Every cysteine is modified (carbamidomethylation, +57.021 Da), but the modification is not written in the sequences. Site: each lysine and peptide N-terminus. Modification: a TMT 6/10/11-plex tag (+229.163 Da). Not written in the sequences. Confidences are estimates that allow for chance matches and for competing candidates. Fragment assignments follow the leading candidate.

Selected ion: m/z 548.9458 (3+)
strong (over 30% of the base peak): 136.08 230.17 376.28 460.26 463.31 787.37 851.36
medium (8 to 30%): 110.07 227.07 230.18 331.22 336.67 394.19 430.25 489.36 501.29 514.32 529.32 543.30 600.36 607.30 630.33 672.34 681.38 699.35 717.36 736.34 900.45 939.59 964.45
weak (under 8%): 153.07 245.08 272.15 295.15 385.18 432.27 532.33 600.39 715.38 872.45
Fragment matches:
ion	m/z
y1+ +K	376.28
y2+ +S	463.31
y4+ +MS	681.38
b1+ +T	331.22
b2+ +E	460.26
b3+ +M(ox)	607.30
b4+ +E	736.34
b5+ +D	851.36
b6+ +L	964.45
y3-H2O+	532.33
b3-CH4SO+	543.30
b4-CH4SO+	672.34
b5-CH4SO+	787.37
b6-CH4SO+	900.45
a2+	432.27
intact tag	230.17
Peptide call: TEM(ox)EDLMSSK, almost certain, 99%
Modifications: oxidation on M3
Precursor error: +0.2 ppm
Share of listed intensity explained: 62%
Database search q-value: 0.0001
Protein match: Myosin-9 (MYH9, P35579)
Position in protein: 1504-1513
Taxon: Homo sapiens
Order not shown by the fragments: M7-S8

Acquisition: The sample is from Homo sapiens. Conditions of this sample: run type: fraction series; material: cells; fraction: 3. Cleavage enzyme: trypsin. MS instrument: Q Exactive HF | fragmentation: HCD.